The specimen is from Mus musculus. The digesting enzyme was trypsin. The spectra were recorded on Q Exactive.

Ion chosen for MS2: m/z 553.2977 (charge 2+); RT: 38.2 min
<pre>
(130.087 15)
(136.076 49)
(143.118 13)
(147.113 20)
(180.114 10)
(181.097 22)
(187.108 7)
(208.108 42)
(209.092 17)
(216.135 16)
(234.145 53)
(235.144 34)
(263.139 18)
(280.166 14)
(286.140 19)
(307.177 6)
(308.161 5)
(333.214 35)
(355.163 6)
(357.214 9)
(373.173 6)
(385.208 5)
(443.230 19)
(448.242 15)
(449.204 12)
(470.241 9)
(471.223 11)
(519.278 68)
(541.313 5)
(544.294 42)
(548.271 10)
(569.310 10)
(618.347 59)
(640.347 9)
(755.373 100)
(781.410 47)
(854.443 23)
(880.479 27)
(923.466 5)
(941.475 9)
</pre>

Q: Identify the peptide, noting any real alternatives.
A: QPVYVADVSK 0.99

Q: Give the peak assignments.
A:
m/z 130.087: y1-17
m/z 136.076: imm Y
m/z 147.113: y1
m/z 187.108: internal-VS
m/z 208.108: b2-18
m/z 209.092: b2-17
m/z 216.135: y2-18
m/z 234.145: y2
m/z 235.144: internal-VY-28
m/z 263.139: internal-VY
m/z 286.140: internal-VAD
m/z 307.177: b3-18
m/z 308.161: b3-17
m/z 333.214: y3
m/z 373.173: internal-ADVS
m/z 385.208: internal-VADV
m/z 448.242: y4
m/z 449.204: internal-YVAD
m/z 470.241: b4-18
m/z 471.223: b4-17
m/z 519.278: y5
m/z 544.294: p-18^2
m/z 569.310: b5-18
m/z 618.347: y6
m/z 640.347: b6-18
m/z 755.373: b7-18
m/z 781.410: y7
m/z 854.443: b8-18
m/z 880.479: y8
m/z 941.475: b9-18

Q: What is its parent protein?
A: NADH dehydrogenase [ubiquinone] 1 alpha subcomplex subunit 9, mitochondrial (Ndufa9, Q9DC69), residues 238 to 247.

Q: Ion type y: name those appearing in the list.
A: y1, y2, y3, y4, y5, y6, y7 and y8.

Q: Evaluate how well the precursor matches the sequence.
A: The calculated value is m/z 553.2980, and the resulting error is -0.6 ppm.